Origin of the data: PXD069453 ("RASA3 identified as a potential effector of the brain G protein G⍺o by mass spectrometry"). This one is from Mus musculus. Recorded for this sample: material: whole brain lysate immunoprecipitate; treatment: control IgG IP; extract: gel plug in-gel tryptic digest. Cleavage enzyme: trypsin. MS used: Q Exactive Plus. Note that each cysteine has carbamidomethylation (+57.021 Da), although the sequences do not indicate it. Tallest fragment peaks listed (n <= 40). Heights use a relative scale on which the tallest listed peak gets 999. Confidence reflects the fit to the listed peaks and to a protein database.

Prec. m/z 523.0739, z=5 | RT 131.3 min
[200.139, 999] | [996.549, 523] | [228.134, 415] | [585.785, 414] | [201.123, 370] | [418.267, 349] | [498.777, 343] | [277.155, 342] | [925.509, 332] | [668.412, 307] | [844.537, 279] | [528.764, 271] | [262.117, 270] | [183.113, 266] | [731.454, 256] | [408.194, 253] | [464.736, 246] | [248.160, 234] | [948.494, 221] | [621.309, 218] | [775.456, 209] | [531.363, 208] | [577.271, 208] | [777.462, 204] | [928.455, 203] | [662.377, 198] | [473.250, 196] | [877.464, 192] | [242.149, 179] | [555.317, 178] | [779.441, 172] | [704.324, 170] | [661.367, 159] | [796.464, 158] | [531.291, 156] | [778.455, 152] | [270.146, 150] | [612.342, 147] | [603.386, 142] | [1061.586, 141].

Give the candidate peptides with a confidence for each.
KSNAHYNLQNAFNLAEQHLGLTK
Reliability: 0.99
Alternative assignments: n/a

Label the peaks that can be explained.
248.160 y2, 418.267 y4, 668.412 y6, 796.464 y7, 925.509 y8, 996.549 y9, 498.777 y9^2+, 555.317 y10^2+, 612.342 y11^2+, 408.194 b7^2+, 928.455 b8, 464.736 b8^2+, 528.764 b9^2+, 585.785 b10^2+, 621.309 b11^2+, 201.123 y4-NH3^2+, 778.455 y7-H2O, 779.441 y7-NH3, 577.271 b10-NH3^2+, 200.139 int. NL-CO, 228.134 int. NL, 242.149 int. LQ, 262.117 int. FN

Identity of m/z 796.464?
m/z: 796.464 | Ion: y7 | Description: the last 7 residues (QHLGLTK), charge 1+